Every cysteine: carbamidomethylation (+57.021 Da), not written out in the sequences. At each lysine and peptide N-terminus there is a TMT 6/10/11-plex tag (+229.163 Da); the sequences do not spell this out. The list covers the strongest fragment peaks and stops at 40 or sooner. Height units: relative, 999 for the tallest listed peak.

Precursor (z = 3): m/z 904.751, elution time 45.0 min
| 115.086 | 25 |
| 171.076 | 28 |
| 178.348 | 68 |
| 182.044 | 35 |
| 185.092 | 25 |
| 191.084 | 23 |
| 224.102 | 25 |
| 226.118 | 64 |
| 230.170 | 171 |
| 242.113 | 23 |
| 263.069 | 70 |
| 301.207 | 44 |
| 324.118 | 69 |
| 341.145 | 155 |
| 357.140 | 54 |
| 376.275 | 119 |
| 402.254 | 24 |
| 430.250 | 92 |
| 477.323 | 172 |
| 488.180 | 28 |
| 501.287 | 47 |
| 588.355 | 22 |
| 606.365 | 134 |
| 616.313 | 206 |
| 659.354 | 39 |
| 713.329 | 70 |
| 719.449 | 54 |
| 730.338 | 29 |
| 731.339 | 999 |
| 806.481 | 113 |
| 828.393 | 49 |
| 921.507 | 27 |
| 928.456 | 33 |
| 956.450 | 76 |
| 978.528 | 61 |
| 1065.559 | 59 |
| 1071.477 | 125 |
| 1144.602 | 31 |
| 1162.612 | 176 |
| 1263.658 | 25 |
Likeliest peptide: AEADDPQDM[Oxidation]ACTPSGDSLETK
Est. probability: 99%
Modified residues: oxidation on M9
Elemental formula: C104[13C]8H180N26[15N]2O45S2
Share of listed intensity explained: 91%
Backbone bonds with an ion: 18 of 20
Observed mass: 2711.231 Da
Order not shown by the fragments: M9-C11
What each peak is:
| 115.086 | 25 | <?>
| 171.076 | 28 | <?>
| 178.348 | 68 | <?>
| 182.044 | 35 | <?>
| 185.092 | 25 | <internal PS>
| 191.084 | 23 | <?>
| 224.102 | 25 | <internal PSG-H2O>
| 226.118 | 64 | <internal PQ>
| 230.170 | 171 | <tag ion>
| 242.113 | 23 | <internal PSG>
| 263.069 | 70 | <internal DM[Oxidation]>
| 301.207 | 44 | <b1>
| 324.118 | 69 | <?>
| 341.145 | 155 | <internal DPQ>
| 357.140 | 54 | <internal PSGD>
| 376.275 | 119 | <y1>
| 402.254 | 24 | <a2>
| 430.250 | 92 | <b2>
| 477.323 | 172 | <y2>
| 488.180 | 28 | <internal PQDM[Oxidation]>
| 501.287 | 47 | <b3>
| 588.355 | 22 | <y3-H2O>
| 606.365 | 134 | <y3>
| 616.313 | 206 | <b4>
| 659.354 | 39 | <?>
| 713.329 | 70 | <b5-H2O>
| 719.449 | 54 | <y4>
| 730.338 | 29 | <?>
| 731.339 | 999 | <b5>
| 806.481 | 113 | <y5>
| 828.393 | 49 | <b6>
| 921.507 | 27 | <y6>
| 928.456 | 33 | <a7>
| 956.450 | 76 | <b7>
| 978.528 | 61 | <y7>
| 1065.559 | 59 | <y8>
| 1071.477 | 125 | <b8>
| 1144.602 | 31 | <y9-H2O>
| 1162.612 | 176 | <y9>
| 1263.658 | 25 | <y10>

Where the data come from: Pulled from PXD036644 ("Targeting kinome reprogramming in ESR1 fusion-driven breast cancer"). The study covers Homo sapiens and Mus musculus. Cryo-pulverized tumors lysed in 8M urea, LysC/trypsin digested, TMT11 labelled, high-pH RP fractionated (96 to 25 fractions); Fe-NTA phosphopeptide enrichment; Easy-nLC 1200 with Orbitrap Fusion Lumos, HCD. Sample conditions: material: patient-derived xenograft tumor; clinical group: ER-positive breast cancer; fraction: 04. The protease here was trypsin. The data were collected using HCD fragmentation.